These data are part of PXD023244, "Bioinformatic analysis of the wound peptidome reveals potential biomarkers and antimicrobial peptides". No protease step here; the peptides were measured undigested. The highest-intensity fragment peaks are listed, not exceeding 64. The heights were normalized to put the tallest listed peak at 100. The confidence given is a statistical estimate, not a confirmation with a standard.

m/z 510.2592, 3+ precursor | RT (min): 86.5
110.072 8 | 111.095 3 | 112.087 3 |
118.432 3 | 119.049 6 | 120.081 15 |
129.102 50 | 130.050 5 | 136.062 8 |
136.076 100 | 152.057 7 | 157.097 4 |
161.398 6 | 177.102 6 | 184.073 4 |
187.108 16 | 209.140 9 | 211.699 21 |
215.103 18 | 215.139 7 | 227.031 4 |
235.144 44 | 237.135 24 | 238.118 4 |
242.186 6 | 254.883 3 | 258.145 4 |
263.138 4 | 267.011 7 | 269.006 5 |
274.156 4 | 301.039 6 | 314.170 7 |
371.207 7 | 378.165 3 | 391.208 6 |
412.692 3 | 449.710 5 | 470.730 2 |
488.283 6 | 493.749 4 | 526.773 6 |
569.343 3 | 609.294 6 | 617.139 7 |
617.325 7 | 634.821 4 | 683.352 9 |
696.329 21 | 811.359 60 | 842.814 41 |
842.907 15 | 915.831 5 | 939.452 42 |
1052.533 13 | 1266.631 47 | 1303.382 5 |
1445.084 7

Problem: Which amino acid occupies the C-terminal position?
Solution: It is valine (V).

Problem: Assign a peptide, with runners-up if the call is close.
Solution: YVDVLKDSGRDYV
Confidence: 0.99

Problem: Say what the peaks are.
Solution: 112.087 [imm R-NH3]; 136.076 [imm Y]; 187.108 [internal VD-CO]; 215.103 [internal VD]; 235.144 [a2]; 242.186 [internal LK]; 263.138 [b2]; 314.170 [internal VDV]; 378.165 [b3]; 526.773 [y9(2+)]; 609.294 [y5]; 683.352 [y12(2+)]; 696.329 [y6]; 811.359 [y7]; 939.452 [y8]; 1052.533 [y9]; 1266.631 [y11]